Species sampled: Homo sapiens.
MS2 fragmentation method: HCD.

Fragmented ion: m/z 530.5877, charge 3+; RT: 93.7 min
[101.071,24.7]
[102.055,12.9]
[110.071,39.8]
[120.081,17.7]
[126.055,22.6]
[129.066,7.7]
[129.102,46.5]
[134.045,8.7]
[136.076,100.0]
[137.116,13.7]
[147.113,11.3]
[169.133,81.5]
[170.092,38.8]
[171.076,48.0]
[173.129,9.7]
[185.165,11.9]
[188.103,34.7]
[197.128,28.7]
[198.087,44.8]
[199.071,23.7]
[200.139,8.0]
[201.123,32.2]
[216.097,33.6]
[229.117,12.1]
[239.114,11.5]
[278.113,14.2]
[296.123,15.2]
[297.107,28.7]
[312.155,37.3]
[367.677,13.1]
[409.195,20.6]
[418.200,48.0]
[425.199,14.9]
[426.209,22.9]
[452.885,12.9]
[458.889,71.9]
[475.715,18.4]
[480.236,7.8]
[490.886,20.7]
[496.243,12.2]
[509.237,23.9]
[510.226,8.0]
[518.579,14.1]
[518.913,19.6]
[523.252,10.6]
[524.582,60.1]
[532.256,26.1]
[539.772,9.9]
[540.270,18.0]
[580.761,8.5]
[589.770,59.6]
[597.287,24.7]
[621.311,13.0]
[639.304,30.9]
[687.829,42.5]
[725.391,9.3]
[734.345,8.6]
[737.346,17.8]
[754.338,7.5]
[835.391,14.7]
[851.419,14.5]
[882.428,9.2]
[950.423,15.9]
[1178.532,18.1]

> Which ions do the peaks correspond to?
y1	134.045
y2	297.107
y3	425.199
y4	496.243
y5	597.287
y6	734.345
y6^2	367.677
y7	835.391
y7^2	418.200
y8	950.423
y8^2	475.715
y9^2	532.256
y10	1178.532
y10^2	589.770
y11^2	639.304
y12^2	687.829
y12^3	458.889
b2	216.097
y7-H2O^2	409.195
y9-H2O^2	523.252
y10-H2O^2	580.761
b2-H2O	198.087
b2-NH3	199.071
b3-NH3	296.123
b5-H2O	509.237
b7-H2O	737.346
a1	101.071
a2	188.103
p-H2O^3	524.582
int(PV-CO)	169.133
int(PV)	197.128
int(AK)	200.139
int(DI-CO)	201.123
int(DI)	229.117
int(TH)	239.114
int(PVD)	312.155
Imm-H	110.071
Imm-Y	136.076

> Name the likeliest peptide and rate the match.
QSPVDIDTHTAKYD 99%